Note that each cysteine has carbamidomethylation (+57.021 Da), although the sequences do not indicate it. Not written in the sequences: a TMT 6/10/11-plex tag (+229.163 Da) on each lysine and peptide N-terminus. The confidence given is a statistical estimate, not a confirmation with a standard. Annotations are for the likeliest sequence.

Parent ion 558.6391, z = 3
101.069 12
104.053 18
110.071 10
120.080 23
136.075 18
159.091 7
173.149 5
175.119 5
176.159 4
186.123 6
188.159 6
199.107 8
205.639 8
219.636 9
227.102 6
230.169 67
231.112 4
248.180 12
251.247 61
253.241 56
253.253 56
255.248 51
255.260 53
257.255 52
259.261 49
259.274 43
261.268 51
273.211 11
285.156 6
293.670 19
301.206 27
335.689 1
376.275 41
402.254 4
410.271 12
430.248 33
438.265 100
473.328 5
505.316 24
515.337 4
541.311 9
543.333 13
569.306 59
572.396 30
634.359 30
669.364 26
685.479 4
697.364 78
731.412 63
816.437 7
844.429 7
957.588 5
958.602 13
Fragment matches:
376.28	y1 +K
505.32	y2 +E
634.36	y3 +E
731.41	y4 +P
301.21	b1 +A
438.27	b2 +H
219.64	b2++
569.31	b3 +M
285.16	b3++
697.36	b4 +Q
844.43	b5 +F
273.21	a1
410.27	a2
541.31	a3
669.36	a4
816.44	a5
101.07	imm Q
104.05	imm M
110.07	imm H
120.08	imm F
230.17	whole tag
Possible identities:
1. AHMQFVPEEK | 99%
PTMs: only the fixed ones; Chemical formula: C70[13C]8H122N16[15N]2O20S; Calculated monoisotopic mass: 1672.9013 Da; Share of listed intensity explained: 48%; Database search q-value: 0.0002; Protein: Carbohydrate sulfotransferase (MGAL_10B057576, A0A8B6BQ47); Location: 28-37; Protein's organism: Mytilus galloprovincialis; Order taken from the database: none

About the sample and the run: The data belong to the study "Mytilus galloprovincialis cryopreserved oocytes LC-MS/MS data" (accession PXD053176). The origin of the sample is Mytilus galloprovincialis. The sample: material: oocytes; multiplexed conditions: seawater control, DMSO 1.5 M, ethylene glycol 1.5 M, each cryoprotectant with flash freezing or monitored slow freezing; fraction: 5. Peptides were generated by digestion with trypsin. Acquired on LTQ Orbitrap Elite.